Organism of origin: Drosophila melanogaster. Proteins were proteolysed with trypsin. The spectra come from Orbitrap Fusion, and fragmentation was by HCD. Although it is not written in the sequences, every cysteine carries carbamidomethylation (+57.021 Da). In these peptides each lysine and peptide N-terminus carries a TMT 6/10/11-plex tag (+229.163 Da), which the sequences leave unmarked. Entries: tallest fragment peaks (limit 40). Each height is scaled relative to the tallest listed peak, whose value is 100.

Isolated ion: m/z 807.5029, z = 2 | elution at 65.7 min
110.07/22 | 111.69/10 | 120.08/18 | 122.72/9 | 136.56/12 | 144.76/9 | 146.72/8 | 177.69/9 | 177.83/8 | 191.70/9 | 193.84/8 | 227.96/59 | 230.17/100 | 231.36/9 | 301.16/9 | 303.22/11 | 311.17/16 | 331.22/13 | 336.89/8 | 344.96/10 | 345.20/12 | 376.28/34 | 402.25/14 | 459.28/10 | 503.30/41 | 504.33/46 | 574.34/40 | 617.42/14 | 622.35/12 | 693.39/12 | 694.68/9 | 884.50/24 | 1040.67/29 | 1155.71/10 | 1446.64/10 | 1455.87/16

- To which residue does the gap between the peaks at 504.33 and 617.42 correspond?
  The observed gap, 113.09, agrees with the residue mass of leucine or isoleucine (L/I), 113.08.

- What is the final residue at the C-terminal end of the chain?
  K, lysine.

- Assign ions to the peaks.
  376.28 -> y1 +K | 504.33 -> y3 +GA | 617.42 -> y4 +L | 1040.67 -> y8 | 331.22 -> b1 +T | 402.25 -> b2 +A | 503.30 -> b3 +T | 574.34 -> b4 +A | 884.50 -> b7 +PVN | 303.22 -> a1 | 311.17 -> int(PVN) | 230.17 -> cleaved tag

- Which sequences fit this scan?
    TATAPVNILGAK	0.99

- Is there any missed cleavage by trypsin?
  It has none.

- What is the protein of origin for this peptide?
  Karst, isoform E (kst, A8JNJ6), residues 3849 to 3860.